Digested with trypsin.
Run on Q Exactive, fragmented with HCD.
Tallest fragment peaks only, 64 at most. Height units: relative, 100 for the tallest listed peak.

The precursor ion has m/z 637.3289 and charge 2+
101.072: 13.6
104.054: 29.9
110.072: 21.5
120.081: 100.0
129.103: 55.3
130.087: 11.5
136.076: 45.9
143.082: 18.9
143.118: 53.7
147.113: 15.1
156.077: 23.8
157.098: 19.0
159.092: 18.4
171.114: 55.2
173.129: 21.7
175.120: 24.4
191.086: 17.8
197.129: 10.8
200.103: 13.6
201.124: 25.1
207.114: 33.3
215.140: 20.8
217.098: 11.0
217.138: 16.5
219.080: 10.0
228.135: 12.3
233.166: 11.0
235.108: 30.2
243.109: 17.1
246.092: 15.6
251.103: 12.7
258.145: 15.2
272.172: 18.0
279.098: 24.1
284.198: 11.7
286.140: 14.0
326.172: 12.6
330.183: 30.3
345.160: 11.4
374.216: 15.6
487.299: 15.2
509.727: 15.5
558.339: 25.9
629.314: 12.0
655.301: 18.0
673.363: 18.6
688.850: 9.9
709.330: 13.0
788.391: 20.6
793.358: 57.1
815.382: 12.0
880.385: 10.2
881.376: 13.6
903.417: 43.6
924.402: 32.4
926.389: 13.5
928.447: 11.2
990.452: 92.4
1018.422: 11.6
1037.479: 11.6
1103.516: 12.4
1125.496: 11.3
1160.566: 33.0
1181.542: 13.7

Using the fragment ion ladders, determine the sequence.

At charge 2+, a precursor m/z of 637.3289 gives a neutral mass of 1272.643 Da.

Series: y; read from: C-terminus; start: water plus a proton (19.018):
y1 175.120: +156.102 = R
y3 374.216: +199.096 = a gap that may be A + Q (this step gives no order)
y4 487.299: +113.083 = L/I
y5 558.339: +71.040 = A
y6 673.363: +115.024 = D
y7 788.391: +115.028 = D
y8 903.417: +115.026 = D
y9 990.452: +87.035 = S
y11 1160.566: +170.114 = a gap that may be A + V, or G + L/I (this step gives no order)
Spacing between the final y ion and MH+: 113.08 = L/I

Reading the b ions from the N-terminus, with a proton (1.007) as the start:
b2 171.114: +170.107 = a gap that may be A + V, or G + L/I (this step gives no order)
b3 284.198: +113.084 = L/I

Across the two ladders, b 171.114 to the complement of y 1160.566: 57.02 = G

Result: LGLSDDDAL[199.096 Da]R, incomplete where a mass is shown. Any L could be I.

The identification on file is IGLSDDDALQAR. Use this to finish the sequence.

199.096 Da is QA, whose residues add up to 199.096.
Its calculated mass is 1272.631 Da, and the precursor gives 1272.643.

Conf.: very strong, 99%
Ion assignments: 175.12 y1; 374.22 y3; 487.30 y4; 558.34 y5; 673.36 y6; 788.39 y7; 903.42 y8; 990.45 y9; 1160.57 y11; 171.11 b2; 284.20 b3; 143.12 a2; 258.15 int(GLS); 101.07 immonium Q